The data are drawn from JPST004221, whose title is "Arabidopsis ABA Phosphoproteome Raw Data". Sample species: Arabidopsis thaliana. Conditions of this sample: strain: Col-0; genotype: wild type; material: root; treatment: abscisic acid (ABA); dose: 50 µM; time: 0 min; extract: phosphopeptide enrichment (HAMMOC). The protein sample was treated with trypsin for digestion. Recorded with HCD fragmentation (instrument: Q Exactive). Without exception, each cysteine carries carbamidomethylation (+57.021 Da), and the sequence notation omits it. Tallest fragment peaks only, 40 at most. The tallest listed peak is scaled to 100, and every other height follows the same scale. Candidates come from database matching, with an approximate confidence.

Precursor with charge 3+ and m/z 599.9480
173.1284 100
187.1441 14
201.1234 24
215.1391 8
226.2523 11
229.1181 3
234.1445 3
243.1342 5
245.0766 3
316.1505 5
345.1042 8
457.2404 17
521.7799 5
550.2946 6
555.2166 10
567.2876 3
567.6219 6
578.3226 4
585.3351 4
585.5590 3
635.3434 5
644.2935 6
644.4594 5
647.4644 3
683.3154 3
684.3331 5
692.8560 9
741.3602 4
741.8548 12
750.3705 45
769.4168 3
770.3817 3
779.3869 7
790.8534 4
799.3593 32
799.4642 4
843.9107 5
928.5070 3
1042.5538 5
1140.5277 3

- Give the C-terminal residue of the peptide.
  Lysine, K.

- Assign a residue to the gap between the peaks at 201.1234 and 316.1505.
  Gap: 115.0271 | Match: aspartate (D) | Residue mass: 115.0269

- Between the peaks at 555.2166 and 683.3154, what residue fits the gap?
  Here the gap is 128.0988, a match for lysine (K) with its residue mass of 128.0950.

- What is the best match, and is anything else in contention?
  SLDDNLNETLKPGS(+79.97)SK
Assignment confidence: good
Runners-up: SLDDNLNETLKPGSS(+79.97)K (speculative)

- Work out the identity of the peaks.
  173.1284 = a2, 750.3705 = y14-H3PO4 2+, 799.3593 = y14 2+, 201.1234 = b2, 457.2404 = y5-H3PO4, 187.1441 = internal TL-CO, 741.8548 = y13 2+, 555.2166 = y5, 692.8560 = y13-H3PO4 2+, 215.1391 = internal TL, 345.1042 = internal DDN, 567.6219 = parent-H3PO4 3+ isotope, 1042.5538 = y10-H3PO4, 635.3434 = y12-H3PO4 2+, 684.3331 = y12 2+, 521.7799 = y10-H3PO4 2+, 316.1505 = b3, 578.3226 = y11-H3PO4 2+, 585.3351 = y6-H3PO4, 790.8534 = y14-NH3 2+, 799.4642 = y8-H3PO4, 229.1181 = internal LD, 567.2876 = parent-H3PO4 3+, 1140.5277 = y10, 928.5070 = y9-H3PO4, 234.1445 = y2, 683.3154 = y6

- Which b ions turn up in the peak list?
  b2 and b3.

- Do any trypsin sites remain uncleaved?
  No missed sites.

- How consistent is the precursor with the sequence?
  The theoretical value, m/z 599.9471, yields a relative error of +1.6 ppm.

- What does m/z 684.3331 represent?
  The identity of the m/z 684.3331 peak is y12 2+: the last 12 residues (NLNETLKPGSSK), charge 2+.